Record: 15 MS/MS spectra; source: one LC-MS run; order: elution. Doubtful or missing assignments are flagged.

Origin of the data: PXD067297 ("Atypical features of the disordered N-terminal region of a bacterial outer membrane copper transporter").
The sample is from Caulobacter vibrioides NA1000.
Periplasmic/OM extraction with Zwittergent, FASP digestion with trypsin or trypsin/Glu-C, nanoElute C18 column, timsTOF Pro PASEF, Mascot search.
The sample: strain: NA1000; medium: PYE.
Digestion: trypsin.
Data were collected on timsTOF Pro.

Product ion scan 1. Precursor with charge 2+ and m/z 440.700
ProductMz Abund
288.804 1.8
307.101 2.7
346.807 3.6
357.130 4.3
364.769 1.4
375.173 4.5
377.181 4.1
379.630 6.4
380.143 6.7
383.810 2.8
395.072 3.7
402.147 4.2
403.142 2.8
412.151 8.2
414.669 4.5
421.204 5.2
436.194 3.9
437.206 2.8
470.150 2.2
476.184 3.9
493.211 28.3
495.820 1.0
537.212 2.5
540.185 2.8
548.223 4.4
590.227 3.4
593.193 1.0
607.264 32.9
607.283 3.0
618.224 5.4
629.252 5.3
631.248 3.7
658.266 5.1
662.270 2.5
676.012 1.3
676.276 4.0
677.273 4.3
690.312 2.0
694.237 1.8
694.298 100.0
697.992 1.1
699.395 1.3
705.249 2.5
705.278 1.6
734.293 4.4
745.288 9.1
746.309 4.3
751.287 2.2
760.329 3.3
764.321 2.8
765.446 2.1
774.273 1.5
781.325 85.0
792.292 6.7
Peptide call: VSSNGC(cam)TR (confidence 99%)
PTMs: carbamidomethylation on C6
Order taken from the database: C6-R8
Ions assigned: y3 (436.194), y4-NH3 (476.184), y4 (493.211), y5-NH3 (590.227), y5 (607.264), y6-H2O (676.276), y6-NH3 (677.273), y6 (694.298), y7 (781.325)

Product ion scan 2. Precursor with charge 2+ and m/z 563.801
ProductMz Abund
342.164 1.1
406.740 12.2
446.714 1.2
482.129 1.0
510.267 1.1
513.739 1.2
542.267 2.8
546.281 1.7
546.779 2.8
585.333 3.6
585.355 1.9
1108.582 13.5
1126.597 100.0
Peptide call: QADARPEAIR (confidence 60%)
Ions assigned: y7++ (406.740), b5 (542.267), y5 (585.333), prec (1126.597)

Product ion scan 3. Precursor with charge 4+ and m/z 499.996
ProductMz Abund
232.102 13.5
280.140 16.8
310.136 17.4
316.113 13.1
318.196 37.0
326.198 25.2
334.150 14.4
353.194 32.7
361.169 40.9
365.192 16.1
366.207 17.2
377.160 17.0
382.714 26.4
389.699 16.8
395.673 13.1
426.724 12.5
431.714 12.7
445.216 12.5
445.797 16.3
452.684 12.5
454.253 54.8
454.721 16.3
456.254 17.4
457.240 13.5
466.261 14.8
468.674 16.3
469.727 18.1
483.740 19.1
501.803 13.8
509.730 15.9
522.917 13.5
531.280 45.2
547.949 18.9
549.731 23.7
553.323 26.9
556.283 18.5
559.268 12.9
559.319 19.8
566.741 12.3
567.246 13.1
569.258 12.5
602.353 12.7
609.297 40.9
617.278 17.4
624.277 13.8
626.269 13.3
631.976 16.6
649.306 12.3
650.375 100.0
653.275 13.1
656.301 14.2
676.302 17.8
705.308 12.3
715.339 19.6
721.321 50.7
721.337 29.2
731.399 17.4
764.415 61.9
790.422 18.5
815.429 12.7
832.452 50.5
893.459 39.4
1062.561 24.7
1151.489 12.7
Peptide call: SQPTHQEQPAENPVHAAR (confidence 90%)
PTMs: none
Order taken from the database: S1-Q8, P9-A10, H15-R18
Ions assigned: internal HAA (280.140), y7++ (382.714), b7-H2O++ (395.673), y4 (454.253), y10++ (531.280), y5 (553.323), b11++ (617.278), y6 (650.375), y13-NH3++ (715.339), y7 (764.415), y8 (893.459)

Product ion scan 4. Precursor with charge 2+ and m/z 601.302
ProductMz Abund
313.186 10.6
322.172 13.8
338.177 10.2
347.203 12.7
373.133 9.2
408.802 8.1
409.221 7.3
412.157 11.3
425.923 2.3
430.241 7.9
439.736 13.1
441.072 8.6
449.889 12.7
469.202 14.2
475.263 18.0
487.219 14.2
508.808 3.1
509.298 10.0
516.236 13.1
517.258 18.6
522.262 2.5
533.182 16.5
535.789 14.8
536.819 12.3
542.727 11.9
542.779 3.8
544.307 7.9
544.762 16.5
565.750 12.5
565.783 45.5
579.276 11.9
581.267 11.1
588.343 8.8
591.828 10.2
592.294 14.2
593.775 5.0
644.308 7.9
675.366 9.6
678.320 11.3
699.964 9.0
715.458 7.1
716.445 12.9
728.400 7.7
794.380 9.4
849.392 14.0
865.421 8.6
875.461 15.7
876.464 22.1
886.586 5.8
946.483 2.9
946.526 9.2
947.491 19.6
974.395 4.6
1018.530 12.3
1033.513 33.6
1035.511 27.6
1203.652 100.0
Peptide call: APPAANVGDYAR (confidence 99%)
PTMs: none
Order taken from the database: P3-A4, G8-D9, Y10-R12
Ions assigned: y3 (409.221), y10++ (517.258), b6 (522.262), y11++ (565.783), y5 (581.267), prec-H2O++ (592.294), y7 (794.380), y8 (865.421), y10 (1033.513)
Another precursor seems to contribute: LAAAEASIQTAR, charge 2, m/z 601.33; its peaks: y3 (347.203), y4 (475.263), y5 (588.343), y8 (875.461)

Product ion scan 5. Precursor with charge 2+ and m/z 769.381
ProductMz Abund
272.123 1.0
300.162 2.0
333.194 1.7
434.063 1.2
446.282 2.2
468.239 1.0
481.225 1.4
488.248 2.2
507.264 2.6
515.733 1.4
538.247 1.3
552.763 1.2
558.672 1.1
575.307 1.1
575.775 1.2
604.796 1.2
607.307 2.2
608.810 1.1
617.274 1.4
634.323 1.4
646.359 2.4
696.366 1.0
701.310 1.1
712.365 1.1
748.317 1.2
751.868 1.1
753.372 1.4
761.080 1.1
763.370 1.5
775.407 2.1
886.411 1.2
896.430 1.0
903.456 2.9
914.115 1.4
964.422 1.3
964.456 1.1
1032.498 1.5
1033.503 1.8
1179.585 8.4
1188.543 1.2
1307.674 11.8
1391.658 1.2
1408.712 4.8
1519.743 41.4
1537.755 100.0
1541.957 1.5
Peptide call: ETKFEQEAELWK (confidence 99%)
PTMs: none
Order taken from the database: none
Ions assigned: y2 (333.194), y3 (446.282), b4-H2O (488.248), y4 (575.307), y5 (646.359), b6 (763.370), y6 (775.407), y7 (903.456), y8 (1032.498), y8 isotope (1033.503), y9 (1179.585), b10-NH3 (1188.543), y10 (1307.674), b11 (1391.658), y11 (1408.712), prec (1537.755)

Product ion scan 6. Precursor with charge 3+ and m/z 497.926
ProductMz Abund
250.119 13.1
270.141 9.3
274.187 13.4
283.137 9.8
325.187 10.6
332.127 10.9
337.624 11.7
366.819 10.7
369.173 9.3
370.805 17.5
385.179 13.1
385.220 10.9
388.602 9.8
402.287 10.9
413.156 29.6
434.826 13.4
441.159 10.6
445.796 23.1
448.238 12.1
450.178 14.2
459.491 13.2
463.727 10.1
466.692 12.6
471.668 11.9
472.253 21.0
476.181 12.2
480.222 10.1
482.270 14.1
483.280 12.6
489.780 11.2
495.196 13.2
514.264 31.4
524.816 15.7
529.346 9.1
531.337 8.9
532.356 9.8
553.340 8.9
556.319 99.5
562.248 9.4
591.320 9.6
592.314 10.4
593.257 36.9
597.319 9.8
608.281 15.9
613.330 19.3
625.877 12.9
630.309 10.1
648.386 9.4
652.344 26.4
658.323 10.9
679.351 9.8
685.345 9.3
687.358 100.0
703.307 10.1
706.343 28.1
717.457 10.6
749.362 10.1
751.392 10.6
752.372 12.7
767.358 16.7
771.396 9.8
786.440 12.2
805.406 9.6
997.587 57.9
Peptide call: VLDSGAYVMGPQVR (confidence 90%)
PTMs: none
Order taken from the database: V1-Y7, G10-Q12, V13-R14
Ions assigned: y2 (274.187), internal GPQ (283.137), internal PQV (325.187), y3-NH3 (385.220), y4-NH3 (482.270), y5 (556.319), y6 (687.358), b7 (706.343), y7 (786.440), b8 (805.406)

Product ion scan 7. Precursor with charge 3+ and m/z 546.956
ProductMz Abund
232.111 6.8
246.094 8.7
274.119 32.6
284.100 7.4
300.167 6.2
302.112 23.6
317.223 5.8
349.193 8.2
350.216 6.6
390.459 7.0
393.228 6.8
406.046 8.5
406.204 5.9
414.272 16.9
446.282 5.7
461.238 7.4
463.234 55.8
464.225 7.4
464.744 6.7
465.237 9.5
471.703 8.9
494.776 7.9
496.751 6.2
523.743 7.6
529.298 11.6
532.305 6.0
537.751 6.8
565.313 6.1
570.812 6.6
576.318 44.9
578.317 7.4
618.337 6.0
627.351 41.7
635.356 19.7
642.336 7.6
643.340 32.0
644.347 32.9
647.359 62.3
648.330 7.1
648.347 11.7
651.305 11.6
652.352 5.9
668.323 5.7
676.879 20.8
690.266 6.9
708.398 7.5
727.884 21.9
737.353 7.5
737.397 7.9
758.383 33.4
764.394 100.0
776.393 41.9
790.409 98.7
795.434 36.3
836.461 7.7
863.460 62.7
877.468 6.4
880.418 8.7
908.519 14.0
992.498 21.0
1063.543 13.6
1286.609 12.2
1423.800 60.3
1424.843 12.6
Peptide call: ALAHIEEVEALGGMAK (confidence 99%)
PTMs: none
Order taken from the database: A1-H4, I5-E6, M14-K16
Ions assigned: y3 (349.193), b4 (393.228), y4 (406.204), y5 (463.234), b9++ (496.751), y6 (576.318), b6 (635.356), y7 (647.359), y8-H2O (758.383), b7 (764.394), y8 (776.393), b8 (863.460), b9 (992.498), b10 (1063.543)
Another precursor seems to contribute: DWFNDPVAK, charge 2, m/z 546.26; its peaks: b2 (302.112), y4 (414.272), y5 (529.298), y6 (643.340), y7 (790.409)

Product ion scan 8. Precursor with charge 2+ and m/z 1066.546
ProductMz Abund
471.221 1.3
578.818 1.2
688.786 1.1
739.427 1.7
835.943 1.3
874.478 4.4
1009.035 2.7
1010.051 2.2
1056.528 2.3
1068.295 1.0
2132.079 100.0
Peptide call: DPQVLIAHPDQGINGIADMK (confidence 60%)
Ions assigned: b8 (874.478), y19++ (1009.035), prec (2132.079)

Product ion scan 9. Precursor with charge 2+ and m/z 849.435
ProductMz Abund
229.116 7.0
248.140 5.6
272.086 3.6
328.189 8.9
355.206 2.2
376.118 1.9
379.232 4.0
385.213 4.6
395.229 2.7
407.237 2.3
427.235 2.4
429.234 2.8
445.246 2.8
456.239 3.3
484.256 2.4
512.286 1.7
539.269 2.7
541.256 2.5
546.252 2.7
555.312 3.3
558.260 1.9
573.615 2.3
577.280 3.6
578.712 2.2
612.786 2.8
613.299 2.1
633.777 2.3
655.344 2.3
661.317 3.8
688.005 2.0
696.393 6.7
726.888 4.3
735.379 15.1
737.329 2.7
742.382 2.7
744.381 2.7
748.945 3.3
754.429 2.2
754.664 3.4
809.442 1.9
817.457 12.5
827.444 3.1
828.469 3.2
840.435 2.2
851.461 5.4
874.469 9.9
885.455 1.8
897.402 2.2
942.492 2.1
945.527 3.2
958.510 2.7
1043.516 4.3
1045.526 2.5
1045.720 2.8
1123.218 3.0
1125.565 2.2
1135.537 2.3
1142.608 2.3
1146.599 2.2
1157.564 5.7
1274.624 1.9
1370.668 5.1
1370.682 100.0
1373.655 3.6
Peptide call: EVVPMVSEMIVEHAK (confidence 99%)
PTMs: none
Order taken from the database: E1-V2, P4-M5, I10-V11, H13-K15
Ions assigned: b2 (229.116), b3 (328.189), y3 (355.206), internal VVPM (427.235), y4 (484.256), b6 (655.344), y6 (696.393), y13++ (735.379), b7 (742.382), y7-H2O (809.442), y7 (827.444), prec-H2O++ (840.435), y9 (1043.516), y10-NH3 (1125.565), y10 (1142.608), y12 (1370.682)

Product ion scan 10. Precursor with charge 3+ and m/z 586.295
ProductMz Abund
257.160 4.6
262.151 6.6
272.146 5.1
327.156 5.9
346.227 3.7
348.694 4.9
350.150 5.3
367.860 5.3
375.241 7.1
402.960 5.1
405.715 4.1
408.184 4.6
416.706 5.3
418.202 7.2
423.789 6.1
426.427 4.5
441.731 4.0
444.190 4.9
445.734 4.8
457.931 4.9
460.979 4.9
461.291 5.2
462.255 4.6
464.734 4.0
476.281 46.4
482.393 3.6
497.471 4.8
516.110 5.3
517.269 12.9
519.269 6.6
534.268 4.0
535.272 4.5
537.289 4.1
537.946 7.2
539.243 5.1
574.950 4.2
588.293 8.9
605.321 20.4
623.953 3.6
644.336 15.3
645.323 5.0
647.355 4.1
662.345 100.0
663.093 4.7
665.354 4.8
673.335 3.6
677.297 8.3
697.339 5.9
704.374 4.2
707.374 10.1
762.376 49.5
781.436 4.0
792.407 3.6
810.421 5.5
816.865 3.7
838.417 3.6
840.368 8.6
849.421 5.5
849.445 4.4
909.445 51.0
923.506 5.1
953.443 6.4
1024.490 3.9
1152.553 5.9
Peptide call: KGANLYDFWGETISR (confidence 99%)
PTMs: none
Order taken from the database: K1-A3, N4-Y6, T12-I13, S14-R15
Ions assigned: b3 (257.160), y2 (262.151), y4 (476.281), y5-NH3 (588.293), y5 (605.321), y6-H2O (644.336), y6-NH3 (645.323), b6 (647.355), y6 (662.345), b7 (762.376), b8 (909.445), b10 (1152.553)

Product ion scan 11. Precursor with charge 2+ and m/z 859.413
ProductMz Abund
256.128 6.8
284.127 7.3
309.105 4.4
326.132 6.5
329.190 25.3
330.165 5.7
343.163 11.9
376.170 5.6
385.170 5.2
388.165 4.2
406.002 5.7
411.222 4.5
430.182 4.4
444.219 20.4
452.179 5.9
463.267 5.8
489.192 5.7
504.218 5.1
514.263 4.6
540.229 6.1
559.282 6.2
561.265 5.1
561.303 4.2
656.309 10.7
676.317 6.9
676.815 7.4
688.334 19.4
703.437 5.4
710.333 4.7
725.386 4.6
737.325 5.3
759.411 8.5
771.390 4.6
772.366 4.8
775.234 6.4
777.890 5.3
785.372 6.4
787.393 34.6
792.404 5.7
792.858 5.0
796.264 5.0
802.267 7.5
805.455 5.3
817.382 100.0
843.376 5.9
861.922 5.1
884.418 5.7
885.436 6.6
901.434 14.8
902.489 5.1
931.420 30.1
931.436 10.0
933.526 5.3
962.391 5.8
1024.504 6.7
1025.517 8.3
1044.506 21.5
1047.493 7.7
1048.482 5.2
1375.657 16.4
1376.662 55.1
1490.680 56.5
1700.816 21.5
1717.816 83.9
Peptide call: NIDPSFLNPEFDPGR (confidence 99%)
PTMs: none
Order taken from the database: N1-I2, P4-F6, P9-F11, P13-R15
Ions assigned: b3-NH3 (326.132), y3 (329.190), b3 (343.163), y4 (444.219), internal PEFD (489.192), internal PSFLN (559.282), b6-H2O (656.309), y12++ (688.334), y13-NH3++ (737.325), b7 (787.393), y7 (817.382), b8-NH3 (884.418), b8 (901.434), y8 (931.420), y9 (1044.506), y12 (1375.657), y13 (1490.680), prec (1717.816)

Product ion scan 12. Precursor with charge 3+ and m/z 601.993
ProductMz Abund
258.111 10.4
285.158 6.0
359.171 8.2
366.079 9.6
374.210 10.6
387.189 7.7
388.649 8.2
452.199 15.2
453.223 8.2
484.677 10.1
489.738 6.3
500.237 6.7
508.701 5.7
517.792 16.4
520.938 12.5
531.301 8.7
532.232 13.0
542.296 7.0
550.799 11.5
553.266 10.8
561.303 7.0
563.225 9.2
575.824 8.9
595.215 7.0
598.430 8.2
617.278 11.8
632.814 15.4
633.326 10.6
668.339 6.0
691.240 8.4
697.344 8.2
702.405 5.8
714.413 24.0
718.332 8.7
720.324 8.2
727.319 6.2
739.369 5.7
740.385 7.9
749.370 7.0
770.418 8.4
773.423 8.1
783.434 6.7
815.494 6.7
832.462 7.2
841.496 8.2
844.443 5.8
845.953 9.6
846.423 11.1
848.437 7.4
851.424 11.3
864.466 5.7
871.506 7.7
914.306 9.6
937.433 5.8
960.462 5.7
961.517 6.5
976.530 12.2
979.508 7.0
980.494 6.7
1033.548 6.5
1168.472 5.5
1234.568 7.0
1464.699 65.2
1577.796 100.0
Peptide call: ILLAEDDDSLRGFLAR (confidence 90%)
PTMs: none
Order taken from the database: D8-R16
Ions assigned: y9++ (517.792), y11++ (632.814), y12++ (697.344), y6-NH3 (702.405), y7-NH3 (815.494), y15++ (845.953), y13 (1464.699), y14 (1577.796)

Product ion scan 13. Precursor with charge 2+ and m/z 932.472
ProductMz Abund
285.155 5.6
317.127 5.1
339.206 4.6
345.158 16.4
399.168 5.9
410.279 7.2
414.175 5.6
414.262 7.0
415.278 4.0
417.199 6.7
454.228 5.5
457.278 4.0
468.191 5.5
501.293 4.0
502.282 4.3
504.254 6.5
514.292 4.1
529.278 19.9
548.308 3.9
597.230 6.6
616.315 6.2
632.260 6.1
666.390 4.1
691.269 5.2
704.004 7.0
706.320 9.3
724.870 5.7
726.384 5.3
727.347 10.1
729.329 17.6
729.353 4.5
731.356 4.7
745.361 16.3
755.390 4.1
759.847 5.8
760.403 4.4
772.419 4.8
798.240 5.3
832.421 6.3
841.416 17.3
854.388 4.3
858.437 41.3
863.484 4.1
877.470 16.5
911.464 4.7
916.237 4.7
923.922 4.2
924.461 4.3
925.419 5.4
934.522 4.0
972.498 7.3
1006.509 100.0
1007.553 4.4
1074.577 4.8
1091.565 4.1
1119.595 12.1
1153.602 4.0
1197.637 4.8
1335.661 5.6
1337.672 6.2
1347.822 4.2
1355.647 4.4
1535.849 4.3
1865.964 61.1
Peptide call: MNVALSELPSFTC(cam)LPGK (confidence 90%)
PTMs: carbamidomethylation on C13
Order taken from the database: M1-V3, P9-K17
Ions assigned: internal NVA (285.155), b3 (345.158), b4-NH3 (399.168), b5 (529.278), b6 (616.315), internal PSFTC(cam)L (706.320), y13++ (724.870), b7-H2O (727.347), b7 (745.361), y14++ (760.403), b8-NH3 (841.416), b8 (858.437), y9 (1006.509), y10 (1119.595), y12 (1335.661)

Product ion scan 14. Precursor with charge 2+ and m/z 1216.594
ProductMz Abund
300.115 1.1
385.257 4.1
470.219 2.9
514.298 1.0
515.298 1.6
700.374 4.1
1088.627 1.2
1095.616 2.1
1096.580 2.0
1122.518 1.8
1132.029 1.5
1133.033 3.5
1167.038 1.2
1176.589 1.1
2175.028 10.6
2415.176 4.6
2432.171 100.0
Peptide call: VASPDPTEYDVYPANLWEPLR (confidence 90%)
PTMs: none
Order taken from the database: A2-S3, P4-D5, P6-Y12, P13-L16, P19-R21
Ions assigned: y3 (385.257), b5 (470.219), y4 (514.298), y5 (700.374), y9 (1095.616), y19-H2O++ (1122.518), y20++ (1167.038), y18 (2175.028), prec (2432.171)

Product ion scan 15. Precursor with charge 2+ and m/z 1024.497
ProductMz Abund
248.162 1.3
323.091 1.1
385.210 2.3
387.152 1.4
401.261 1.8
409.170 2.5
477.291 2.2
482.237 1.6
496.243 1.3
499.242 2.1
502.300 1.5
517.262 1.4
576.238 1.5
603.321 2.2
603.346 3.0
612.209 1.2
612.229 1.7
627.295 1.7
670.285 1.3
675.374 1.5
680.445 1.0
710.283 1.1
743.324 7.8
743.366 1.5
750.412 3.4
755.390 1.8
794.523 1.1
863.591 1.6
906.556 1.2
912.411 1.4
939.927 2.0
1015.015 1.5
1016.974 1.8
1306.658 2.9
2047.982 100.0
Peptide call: IGVDDQDPEESLFTLVDR (confidence 90%)
PTMs: none
Order taken from the database: I1-D4, D5-D7, P8-L12, L15-R18
Ions assigned: b4 (385.210), y4 (502.300), y5 (603.346), b7 (743.324), y6 (750.412), prec (2047.982)